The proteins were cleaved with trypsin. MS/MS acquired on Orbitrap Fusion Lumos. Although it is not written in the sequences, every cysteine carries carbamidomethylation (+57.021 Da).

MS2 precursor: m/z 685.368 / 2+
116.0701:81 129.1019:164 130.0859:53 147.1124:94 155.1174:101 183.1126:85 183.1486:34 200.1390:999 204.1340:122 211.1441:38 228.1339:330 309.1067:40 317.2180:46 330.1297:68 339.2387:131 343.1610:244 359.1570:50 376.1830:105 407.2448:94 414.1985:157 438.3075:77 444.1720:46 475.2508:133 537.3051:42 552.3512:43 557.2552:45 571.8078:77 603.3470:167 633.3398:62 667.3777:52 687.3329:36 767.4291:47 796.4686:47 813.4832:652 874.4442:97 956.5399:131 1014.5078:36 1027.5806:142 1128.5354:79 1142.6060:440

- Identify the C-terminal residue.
  K, that is, lysine.

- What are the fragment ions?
  a2 at 200.1390; y7 at 813.4832; y10 at 1142.6060; b2 at 228.1339; b3 at 343.1610; y5 at 603.3470; y1-18 at 129.1019; b4 at 414.1985; y9 at 1027.5806; y4 at 475.2508; y8 at 956.5399; internal-PIK at 339.2387; y3 at 376.1830; y7^2+ at 407.2448; y1 at 147.1124; internal-PIKV at 438.3075; y10^2+ at 571.8078; internal-DAE[+14.0157] at 330.1297; y1-17 at 130.0859; internal-PIKVND at 667.3777; y3-17 at 359.1570; b5 at 557.2552; internal-PIKVN at 552.3512; internal-PI at 211.1441; internal-PI-28 at 183.1486

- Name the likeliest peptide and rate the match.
  NIDAE[+14.0157]PIKVNDK, probable

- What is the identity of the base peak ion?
  The ion observed at m/z 200.1390 is a2. It represents the first 2 residues (NI), charge 1+, minus CO.

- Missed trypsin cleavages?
  The chain stayed uncut after K8, which makes 1.

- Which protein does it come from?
  Band 7 protein (CLI71_06175, A0A2A6EFW7), residues 111 to 122; it is shared, with other genes numbering 7.

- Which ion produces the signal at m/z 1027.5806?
  m/z 1027.5806, ion y9, the last 9 residues (AEPIKVNDK), charge 1+.